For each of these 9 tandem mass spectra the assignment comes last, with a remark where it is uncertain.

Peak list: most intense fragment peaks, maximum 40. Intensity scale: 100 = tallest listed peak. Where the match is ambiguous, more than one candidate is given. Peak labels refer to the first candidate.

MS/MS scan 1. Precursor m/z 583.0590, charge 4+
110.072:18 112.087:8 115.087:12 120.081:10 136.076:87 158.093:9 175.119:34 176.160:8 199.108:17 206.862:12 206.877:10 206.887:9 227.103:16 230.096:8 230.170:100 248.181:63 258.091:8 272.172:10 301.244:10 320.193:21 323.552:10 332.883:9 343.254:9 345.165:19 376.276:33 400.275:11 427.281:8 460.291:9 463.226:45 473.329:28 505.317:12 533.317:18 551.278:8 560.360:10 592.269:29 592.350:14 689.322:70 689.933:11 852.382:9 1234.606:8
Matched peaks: no ion series assigned
Suggested sequence: no confident match

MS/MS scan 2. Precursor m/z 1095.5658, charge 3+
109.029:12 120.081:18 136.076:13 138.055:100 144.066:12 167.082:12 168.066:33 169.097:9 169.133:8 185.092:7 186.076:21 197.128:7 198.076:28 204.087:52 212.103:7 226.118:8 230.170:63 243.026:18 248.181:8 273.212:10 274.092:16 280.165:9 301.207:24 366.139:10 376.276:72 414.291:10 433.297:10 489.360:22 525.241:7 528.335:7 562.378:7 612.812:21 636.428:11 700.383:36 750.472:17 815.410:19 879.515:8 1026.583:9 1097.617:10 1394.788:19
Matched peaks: no ion series assigned
Suggested sequence: no peptide assigned

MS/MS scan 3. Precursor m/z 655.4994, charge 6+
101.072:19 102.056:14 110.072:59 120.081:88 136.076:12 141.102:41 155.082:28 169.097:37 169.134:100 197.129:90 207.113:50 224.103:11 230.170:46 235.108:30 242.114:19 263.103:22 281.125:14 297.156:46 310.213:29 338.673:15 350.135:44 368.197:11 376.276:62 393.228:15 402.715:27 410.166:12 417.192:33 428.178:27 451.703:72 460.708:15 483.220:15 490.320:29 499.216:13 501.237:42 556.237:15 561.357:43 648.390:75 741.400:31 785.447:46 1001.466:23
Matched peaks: no ion series assigned
Suggested sequence: no peptide assigned

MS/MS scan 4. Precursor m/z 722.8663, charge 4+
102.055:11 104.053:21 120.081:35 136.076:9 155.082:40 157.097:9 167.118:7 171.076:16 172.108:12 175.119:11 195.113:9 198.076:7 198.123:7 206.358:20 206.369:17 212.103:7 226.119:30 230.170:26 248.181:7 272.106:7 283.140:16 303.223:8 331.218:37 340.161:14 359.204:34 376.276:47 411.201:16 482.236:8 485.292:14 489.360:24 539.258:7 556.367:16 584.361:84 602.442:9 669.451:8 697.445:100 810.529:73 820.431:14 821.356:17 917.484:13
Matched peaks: no ion series assigned
Suggested sequence: unassigned

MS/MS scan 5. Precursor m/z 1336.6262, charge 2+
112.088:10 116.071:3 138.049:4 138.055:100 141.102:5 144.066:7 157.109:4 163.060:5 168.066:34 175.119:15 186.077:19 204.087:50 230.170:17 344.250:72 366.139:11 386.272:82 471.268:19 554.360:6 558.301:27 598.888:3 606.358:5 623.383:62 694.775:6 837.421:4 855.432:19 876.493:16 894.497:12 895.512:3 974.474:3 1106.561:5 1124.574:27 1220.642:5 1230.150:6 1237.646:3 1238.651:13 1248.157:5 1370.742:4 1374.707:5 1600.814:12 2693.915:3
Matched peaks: [(175.12, "y1"), (471.27, "y4"), (558.30, "y5"), (855.43, "y8"), (1124.57, "y11"), (1237.65, "y12"), (1374.71, "y13"), (1600.81, "y15"), (386.27, "b1"), (554.36, "b3"), (157.11, "y1-H2O"), (837.42, "y8-H2O"), (1106.56, "y11-H2O"), (1220.64, "y12-NH3"), (623.38, "b4-H3PO4"), (974.47, "b7-H3PO4"), (112.09, "Imm-R-NH3"), (230.17, "intact tag")]
Suggested sequence: [+229.1629]-RPAS[+79.9663]PSS[+79.9663]PEHLPATPAESPAQR, probability 75%; or [+229.1629]-RPAS[+79.9663]PS[+79.9663]SPEHLPATPAESPAQR, probability 20%; or [+229.1629]-RPASPS[+79.9663]S[+79.9663]PEHLPATPAESPAQR, probability 5%

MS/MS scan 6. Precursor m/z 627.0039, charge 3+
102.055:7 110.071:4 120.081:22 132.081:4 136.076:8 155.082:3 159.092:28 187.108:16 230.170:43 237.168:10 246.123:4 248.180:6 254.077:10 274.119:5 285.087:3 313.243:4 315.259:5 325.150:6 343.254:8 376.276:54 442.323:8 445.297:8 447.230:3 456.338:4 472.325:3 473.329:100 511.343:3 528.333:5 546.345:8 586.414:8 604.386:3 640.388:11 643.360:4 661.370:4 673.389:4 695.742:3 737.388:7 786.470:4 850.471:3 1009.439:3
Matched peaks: no ion series assigned
Suggested sequence: no peptide assigned

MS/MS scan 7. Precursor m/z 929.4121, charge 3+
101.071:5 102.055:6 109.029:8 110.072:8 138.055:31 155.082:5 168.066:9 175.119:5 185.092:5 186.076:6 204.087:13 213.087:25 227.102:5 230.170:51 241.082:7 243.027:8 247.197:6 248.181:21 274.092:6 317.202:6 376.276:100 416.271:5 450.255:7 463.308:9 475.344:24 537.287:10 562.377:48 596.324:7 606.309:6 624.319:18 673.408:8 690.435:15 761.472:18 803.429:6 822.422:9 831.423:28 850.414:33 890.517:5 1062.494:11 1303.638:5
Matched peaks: [(376.28, "y1"), (475.34, "y2"), (562.38, "y3"), (690.44, "y4"), (761.47, "y5"), (890.52, "y6"), (450.26, "b2"), (537.29, "b3"), (624.32, "b4"), (850.41, "b6"), (1062.49, "b8"), (1303.64, "b10"), (673.41, "y4-NH3"), (606.31, "b4-H2O"), (596.32, "a4"), (822.42, "a6"), (185.09, "int(SP)"), (213.09, "int(PD)"), (227.10, "int(PE)"), (101.07, "Imm-Q"), (102.06, "Imm-E"), (230.17, "intact tag")]
Suggested sequence: [+229.1629]-GYSSPEPDIQDS[+79.9663]S[+79.9663]GSEAQSVK[+229.1629], probability 35%; or [+229.1629]-GYSSPEPDIQDS[+79.9663]SGS[+79.9663]EAQSVK[+229.1629], probability 30%; or [+229.1629]-GYSSPEPDIQDSS[+79.9663]GS[+79.9663]EAQSVK[+229.1629], probability 30%

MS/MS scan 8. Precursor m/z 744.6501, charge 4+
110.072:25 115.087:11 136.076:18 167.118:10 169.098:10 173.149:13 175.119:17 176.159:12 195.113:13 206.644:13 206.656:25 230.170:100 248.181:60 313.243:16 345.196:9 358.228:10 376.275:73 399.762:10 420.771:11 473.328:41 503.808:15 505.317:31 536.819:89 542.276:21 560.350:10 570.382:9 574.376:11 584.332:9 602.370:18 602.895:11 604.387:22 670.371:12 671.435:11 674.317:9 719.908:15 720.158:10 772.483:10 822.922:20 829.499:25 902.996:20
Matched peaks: [(376.28, "y1"), (505.32, "y2"), (604.39, "y3"), (772.48, "y5"), (829.50, "y6"), (536.82, "y8(2+)"), (822.92, "y14(2+)"), (358.23, "b1"), (420.77, "b5(2+)"), (503.81, "b7-H3PO4(2+)"), (560.35, "b8-H3PO4(2+)"), (903.00, "b15-H3PO4(2+)"), (719.91, "p-H3PO4(4+)"), (230.17, "intact tag"), (720.16, "p-H3PO4(4+) 13C")]
Suggested sequence: [+229.1629]-QGLRRPS[+79.9663]ILPEGSSDSRGPAVEK[+229.1629] with an M+1 precursor, probability 98%

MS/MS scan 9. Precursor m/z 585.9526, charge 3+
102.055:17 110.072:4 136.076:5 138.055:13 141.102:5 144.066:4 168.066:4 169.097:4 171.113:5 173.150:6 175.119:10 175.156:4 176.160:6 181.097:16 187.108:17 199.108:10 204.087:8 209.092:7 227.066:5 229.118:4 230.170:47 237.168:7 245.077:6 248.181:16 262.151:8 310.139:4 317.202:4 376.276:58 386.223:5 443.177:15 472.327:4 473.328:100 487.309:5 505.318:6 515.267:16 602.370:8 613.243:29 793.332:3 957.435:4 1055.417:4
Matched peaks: [(376.28, "y1"), (473.33, "y2"), (237.17, "y2(2+)"), (602.37, "y3"), (317.20, "b1"), (613.24, "b3"), (1055.42, "b7"), (386.22, "b2-H3PO4"), (515.27, "b3-H3PO4"), (793.33, "b5-H2O"), (957.44, "b7-H3PO4"), (171.11, "int(PT-CO)"), (181.10, "int(PT-H2O)"), (199.11, "int(PT)"), (227.07, "int(ED-H2O)"), (229.12, "int(VE)"), (245.08, "int(ED)"), (443.18, "int(PTED)"), (102.06, "Imm-E"), (230.17, "intact tag")]
Suggested sequence: [+229.1629]-SS[+79.9663]EPTEDVEPK[+229.1629], probability 95%

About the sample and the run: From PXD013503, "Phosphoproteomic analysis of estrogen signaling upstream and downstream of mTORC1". Organism(s): Homo sapiens. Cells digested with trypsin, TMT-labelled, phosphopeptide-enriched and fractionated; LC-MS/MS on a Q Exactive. Analysis was carried out on Q Exactive.